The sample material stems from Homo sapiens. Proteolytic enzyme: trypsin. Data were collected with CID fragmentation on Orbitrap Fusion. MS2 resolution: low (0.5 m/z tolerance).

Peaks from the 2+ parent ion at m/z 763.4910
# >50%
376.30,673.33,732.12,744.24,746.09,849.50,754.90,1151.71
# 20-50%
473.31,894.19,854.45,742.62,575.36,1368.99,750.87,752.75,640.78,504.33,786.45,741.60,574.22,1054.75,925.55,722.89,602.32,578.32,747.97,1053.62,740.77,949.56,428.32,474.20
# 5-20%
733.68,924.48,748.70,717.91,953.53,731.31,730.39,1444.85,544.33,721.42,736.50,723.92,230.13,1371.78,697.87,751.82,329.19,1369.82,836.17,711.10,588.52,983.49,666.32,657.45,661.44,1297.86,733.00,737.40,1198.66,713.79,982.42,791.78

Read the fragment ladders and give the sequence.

The precursor appears at m/z 763.4910 with charge 2+; its neutral mass is 1524.967 Da.

y series, C-terminal end first, starting from the mass of water plus a proton (19.018):
y1 376.30: +357.28 = K(+229.16)
y2 473.31: +97.01 = P
y3 544.33: +71.02 = A
y4 657.45: +113.12 = L/I
y? 924.48: +267.03 = an unresolved gap
The gap from the last y ion to the whole peptide (MH+) is 601.49, which corresponds to tentatively W + W, after taking off the terminal +229.16

b series, N-terminal end first, starting from the mass of a proton (1.007):
b1 329.19: +328.18 = V with the terminal +229.16
b2 428.32: +99.13 = V
b4 602.32: +174.00 = tentatively S + S
b? 982.42: +380.10 = an unresolved gap
b? 1053.62: +71.20 = A
Mass difference, last b ion to MH+ minus H2O: 454.34 = a gap (could be K(+229.16) + P, in either order)

These steps get as far as [+229.1629]-VV(174.00 Da)(267.03 Da)LAPK[+229.1629], leaving the gaps open. Leu and Ile weigh the same, so both are written L.

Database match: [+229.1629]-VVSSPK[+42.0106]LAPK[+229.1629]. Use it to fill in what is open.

174.00 = SS (calculated 174.064)
267.03 = PK[+42.0106] (calculated 267.158)
Whole peptide: calculated 1524.965 Da, measured 1524.967.

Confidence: secure, 99%
Fragment ions: 376.30 is y1 | 473.31 is y2 | 544.33 is y3 | 657.45 is y4 | 924.48 is y6 | 329.19 is b1 | 428.32 is b2 | 602.32 is b4 | 982.42 is b7 | 1053.62 is b8 | 574.22 is a4 | 754.90 is precursor-H2O²⁺ | 474.20 is y2 iso1